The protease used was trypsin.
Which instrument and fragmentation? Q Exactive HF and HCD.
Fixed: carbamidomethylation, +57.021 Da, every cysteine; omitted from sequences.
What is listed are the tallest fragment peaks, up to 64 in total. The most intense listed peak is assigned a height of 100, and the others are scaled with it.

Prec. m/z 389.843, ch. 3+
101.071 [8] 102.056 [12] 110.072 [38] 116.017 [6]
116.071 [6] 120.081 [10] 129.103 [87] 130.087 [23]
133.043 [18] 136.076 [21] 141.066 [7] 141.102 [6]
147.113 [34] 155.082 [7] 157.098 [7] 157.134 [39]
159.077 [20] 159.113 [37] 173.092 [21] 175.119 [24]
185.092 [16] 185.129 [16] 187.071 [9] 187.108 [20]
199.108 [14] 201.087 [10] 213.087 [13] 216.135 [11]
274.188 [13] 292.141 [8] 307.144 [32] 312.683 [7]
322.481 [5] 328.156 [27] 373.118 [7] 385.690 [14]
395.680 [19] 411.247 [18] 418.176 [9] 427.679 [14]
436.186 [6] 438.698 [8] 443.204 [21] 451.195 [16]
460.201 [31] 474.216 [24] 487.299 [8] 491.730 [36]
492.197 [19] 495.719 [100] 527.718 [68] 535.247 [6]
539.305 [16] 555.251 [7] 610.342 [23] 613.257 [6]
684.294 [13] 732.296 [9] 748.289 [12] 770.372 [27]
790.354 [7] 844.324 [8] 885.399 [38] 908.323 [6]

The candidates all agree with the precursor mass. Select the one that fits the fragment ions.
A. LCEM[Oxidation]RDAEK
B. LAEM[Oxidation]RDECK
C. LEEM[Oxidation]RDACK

Pick B, LAEM[Oxidation]RDECK.

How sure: very high
What each peak is: 147.11 -> y1+, 307.14 -> y2+, 436.19 -> y3+, 427.68 -> y6++, 492.20 -> y7++, 527.72 -> y8++, 185.13 -> b2+, 129.10 -> y1-H2O+, 130.09 -> y1-NH3+, 418.18 -> y3-H2O+, 790.35 -> y6-CH4SO+, 395.68 -> y6-CH4SO++, 460.20 -> y7-CH4SO++, 495.72 -> y8-CH4SO++, 157.13 -> a2+, 102.06 -> E immonium, 133.04 -> C(cam) immonium
Likely co-fragmented peptide: VSPDCAQHVR (3+), giving 175.12 -> y1+, 187.11 -> b2+, 274.19 -> y2+, 411.25 -> y3+, 539.31 -> y4+, 610.34 -> y5+, 770.37 -> y6+, 885.40 -> y7+